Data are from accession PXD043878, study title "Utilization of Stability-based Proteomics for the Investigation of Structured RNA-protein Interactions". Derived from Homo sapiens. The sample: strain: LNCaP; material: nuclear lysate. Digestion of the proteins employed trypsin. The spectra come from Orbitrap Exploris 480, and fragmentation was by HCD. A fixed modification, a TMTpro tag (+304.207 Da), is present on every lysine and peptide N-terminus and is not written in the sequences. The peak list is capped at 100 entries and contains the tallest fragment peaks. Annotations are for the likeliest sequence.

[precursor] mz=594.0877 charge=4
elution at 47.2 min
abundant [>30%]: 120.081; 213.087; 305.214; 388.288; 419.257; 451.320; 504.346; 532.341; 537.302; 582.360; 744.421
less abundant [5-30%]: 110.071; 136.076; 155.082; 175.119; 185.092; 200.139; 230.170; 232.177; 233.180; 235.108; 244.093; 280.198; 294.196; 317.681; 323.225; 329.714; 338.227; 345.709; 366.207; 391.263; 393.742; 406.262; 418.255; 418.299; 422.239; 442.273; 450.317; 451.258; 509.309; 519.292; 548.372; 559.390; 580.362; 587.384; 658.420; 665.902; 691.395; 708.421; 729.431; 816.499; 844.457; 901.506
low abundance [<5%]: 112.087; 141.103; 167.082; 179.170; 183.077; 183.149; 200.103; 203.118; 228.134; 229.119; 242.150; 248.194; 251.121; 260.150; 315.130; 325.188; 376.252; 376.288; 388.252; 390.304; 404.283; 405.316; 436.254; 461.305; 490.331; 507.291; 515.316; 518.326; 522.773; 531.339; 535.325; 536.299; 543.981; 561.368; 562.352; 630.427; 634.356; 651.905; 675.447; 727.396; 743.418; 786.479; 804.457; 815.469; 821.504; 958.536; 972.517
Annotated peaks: y(1) (451.320), y(2) (582.360), y(3) (729.431), y(4) (844.457), y(5) (972.517), y(9)(2+) (815.469), y(9)(3+) (543.981), b(1) (419.257), b(2) (532.341), b(4) (744.421), b(7)(2+) (665.902), b(2)-NH3 (515.316), b(4)-NH3 (727.396), a(1) (391.263), a(2) (504.346), internal PG (155.082), internal PD-CO (185.092), internal AQ (200.103), internal PD (213.087), internal QD (244.093), internal AQD (315.130), internal GK (490.331), internal GKA (561.368), internal PGK (587.384), internal PGKA (658.420), internal PGKAQ (786.479), internal PGKAQD (901.506), imm(F) (120.081), intact tag (305.214)
Putative peptide: NLPDPGKAQDFMK
How sure: very high, 99%
Could also be: none found
Monoisotopic mass: 2372.3344 Da | Precursor mass error: -5.3 ppm | Intensity explained: 54% | Bond coverage: 9 of 12 | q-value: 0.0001 | Protein match: Sister chromatid cohesion protein PDS5 homolog B (PDS5B, Q9NTI5) | Residues: 535-547 | Species: Homo sapiens | Observed mass: 2372.322 Da | Stretches of unproven order: P3-D4, P5-K7